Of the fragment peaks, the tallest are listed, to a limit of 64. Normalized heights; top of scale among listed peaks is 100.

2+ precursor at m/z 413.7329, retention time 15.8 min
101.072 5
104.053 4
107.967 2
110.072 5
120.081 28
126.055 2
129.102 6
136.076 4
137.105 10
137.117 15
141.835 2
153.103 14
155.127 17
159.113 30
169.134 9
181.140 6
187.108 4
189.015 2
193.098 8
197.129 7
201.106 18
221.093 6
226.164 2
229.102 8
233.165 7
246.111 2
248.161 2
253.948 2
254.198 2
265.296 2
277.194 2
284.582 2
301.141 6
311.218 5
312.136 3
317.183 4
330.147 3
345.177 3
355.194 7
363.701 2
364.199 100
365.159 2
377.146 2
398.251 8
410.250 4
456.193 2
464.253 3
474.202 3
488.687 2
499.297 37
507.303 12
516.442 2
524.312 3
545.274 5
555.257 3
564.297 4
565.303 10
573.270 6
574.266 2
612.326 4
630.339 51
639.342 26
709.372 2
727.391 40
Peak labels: 155.127: y1, 254.198: y2, 311.218: y3, 398.251: y4, 499.297: y5, 630.339: y6, 727.391: y7, 364.199: y7^2, 197.129: b2, 573.270: b6, 137.117: y1-H2O, 612.326: y6-H2O, 355.194: y7-H2O^2, 555.257: b6-H2O, 169.134: a2, 545.274: a6, 201.106: internal-PM-CO, 229.102: internal-PM, 246.111: internal-TSG, 312.136: internal-PMT-H2O, 330.147: internal-PMT, 345.177: internal-TSGV, 474.202: internal-PMTSG, 104.053: imm. M
Best match: VPMTSGVK(+8.01) (near certain, 99%)
Elemental formula: C29[13C]6H63N7[15N]2O11S; Matched intensity: 60%; From protein: Sarcoplasmic/endoplasmic reticulum calcium ATPase 2 (ATP2A2, P16615); Location: 534-541; Taxon: Homo sapiens; Observed mass: 825.451 Da

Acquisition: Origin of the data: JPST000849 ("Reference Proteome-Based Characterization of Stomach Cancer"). Organism: Homo sapiens. The proteins underwent trypsin digestion. Fragment spectra were generated by HCD and measured on Q Exactive.